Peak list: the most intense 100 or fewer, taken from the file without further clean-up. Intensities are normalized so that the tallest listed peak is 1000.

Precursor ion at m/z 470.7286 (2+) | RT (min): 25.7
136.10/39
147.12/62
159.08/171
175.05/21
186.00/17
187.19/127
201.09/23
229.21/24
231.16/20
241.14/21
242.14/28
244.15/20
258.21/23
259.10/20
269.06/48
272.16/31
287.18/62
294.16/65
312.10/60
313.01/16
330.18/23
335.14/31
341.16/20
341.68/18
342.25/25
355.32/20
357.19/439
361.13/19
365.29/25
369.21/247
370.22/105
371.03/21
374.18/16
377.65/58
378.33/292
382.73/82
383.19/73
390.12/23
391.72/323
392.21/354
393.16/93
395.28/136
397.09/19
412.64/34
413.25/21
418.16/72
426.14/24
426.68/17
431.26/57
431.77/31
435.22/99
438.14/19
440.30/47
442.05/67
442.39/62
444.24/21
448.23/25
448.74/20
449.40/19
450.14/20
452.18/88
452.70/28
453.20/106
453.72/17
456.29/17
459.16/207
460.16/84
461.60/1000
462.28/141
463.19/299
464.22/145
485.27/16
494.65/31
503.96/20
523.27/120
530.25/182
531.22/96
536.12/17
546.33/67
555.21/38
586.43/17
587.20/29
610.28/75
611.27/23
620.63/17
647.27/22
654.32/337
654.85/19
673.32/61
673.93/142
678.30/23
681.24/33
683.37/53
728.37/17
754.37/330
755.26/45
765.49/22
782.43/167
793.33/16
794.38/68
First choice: ASQMQTFK
Est. probability: 99%
Explained intensity: 35%
Bond coverage: 7 of 7
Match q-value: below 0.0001
Observed mass: 939.443 Da
What each peak is: 147.12 y_1, 159.08 b_2, 269.06 b_3-H2O, 287.18 b_3, 294.16 y_2, 382.73 y_6-H2O++, 391.72 y_6++, 395.28 y_3, 418.16 b_4, 435.22 y_7++, 461.60 parent-H2O++, 523.27 y_4, 546.33 b_5, 647.27 b_6, 654.32 y_5, 782.43 y_6, 794.38 b_7

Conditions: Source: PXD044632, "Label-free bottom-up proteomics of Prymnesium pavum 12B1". Sample from Prymnesium parvum. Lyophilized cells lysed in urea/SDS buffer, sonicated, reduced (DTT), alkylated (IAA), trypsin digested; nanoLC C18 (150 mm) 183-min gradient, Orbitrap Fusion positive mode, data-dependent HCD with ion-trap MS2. Recorded for this sample: strain: 12B1; material: lyophilized cell pellet; extract: tryptic peptides (urea/SDS lysate). The digesting enzyme was trypsin. Spectra were recorded on Orbitrap Fusion using CID fragmentation. Fragment m/z values are accurate only to about 0.5.